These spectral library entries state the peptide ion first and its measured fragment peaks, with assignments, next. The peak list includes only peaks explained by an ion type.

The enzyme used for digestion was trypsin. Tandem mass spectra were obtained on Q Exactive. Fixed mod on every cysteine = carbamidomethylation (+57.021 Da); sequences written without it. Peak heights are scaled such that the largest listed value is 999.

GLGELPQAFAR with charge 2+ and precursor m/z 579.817
84.045, 75 (immonium E-H2O) | 86.097, 999 (immonium L/I) | 101.071, 60 (immonium Q) | 102.055, 102 (immonium E)
120.081, 269 (immonium F) | 143.118, 659 (a2) | 158.093, 28 (y1-NH3) | 171.113, 227 (b2)
175.119, 164 (y1) | 187.071, 182 (GE internal) | 215.139, 30 (EL-CO internal) | 228.134, 74 (b3)
243.134, 20 (EL internal) | 246.156, 38 (y2) | 297.155, 29 (PQA internal) | 300.155, 83 (LGE internal)
329.181, 28 (a4) | 339.166, 22 (b4-H2O) | 357.177, 71 (b4) | 393.225, 33 (y3)
442.266, 38 (a5) | 464.262, 57 (y4) | 470.261, 21 (b5) | 689.373, 714 (y6)
802.457, 148 (y7) | 988.518, 109 (y9)
Estimated confidence: secure, 99%